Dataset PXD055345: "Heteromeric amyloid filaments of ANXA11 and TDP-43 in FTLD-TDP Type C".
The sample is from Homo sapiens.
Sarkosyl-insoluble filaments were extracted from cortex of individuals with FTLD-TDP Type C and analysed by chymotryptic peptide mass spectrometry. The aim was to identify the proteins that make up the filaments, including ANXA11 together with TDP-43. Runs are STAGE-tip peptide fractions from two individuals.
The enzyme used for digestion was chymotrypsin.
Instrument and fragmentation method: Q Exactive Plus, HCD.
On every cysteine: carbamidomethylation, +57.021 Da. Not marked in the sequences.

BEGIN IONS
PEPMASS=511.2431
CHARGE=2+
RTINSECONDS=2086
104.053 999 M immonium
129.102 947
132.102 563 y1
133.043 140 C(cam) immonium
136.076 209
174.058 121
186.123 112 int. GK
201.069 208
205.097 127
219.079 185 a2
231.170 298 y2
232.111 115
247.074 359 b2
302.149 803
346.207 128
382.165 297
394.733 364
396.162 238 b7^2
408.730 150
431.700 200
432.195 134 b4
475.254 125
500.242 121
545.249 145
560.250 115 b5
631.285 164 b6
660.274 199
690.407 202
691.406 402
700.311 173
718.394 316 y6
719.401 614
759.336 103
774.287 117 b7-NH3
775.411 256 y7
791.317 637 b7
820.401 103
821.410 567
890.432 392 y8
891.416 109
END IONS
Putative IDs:
  MDGKQACVL | high, 99%
Matched intensity: 43%; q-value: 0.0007; Source protein: Myosin-9 (MYH9, P35579); Protein positions: 734-742; Protein's organism: Homo sapiens; Precursor neutral mass: 1020.472 Da; Residues the ladder does not order: none